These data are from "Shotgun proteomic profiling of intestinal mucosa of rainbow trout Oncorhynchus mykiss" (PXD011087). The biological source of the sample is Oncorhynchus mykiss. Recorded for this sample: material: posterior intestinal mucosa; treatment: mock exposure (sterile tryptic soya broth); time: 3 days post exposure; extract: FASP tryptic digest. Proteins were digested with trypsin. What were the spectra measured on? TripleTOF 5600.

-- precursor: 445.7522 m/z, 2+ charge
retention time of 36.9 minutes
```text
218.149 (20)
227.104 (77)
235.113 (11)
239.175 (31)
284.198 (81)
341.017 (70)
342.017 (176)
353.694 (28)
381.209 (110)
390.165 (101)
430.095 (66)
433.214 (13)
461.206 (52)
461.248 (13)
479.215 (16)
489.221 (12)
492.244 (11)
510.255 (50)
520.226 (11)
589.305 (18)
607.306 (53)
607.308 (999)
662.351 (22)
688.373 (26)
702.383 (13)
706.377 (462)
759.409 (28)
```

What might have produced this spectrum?
ALVPEYAK [99%]

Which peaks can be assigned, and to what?
218.149 [y2], 381.209 [y3], 510.255 [y4], 607.308 [y5], 706.377 [y6], 353.694 [y6^2+], 284.198 [b3], 492.244 [y4-18], 589.305 [y5-18], 688.373 [y6-18], 227.104 [internal PE], 390.165 [internal PEY], 461.206 [internal PEYA]

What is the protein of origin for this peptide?
Protein disulfide-isomerase (LOC110493653, A0A8K9WW86), residues 71 to 78 (shared; other genes: 11).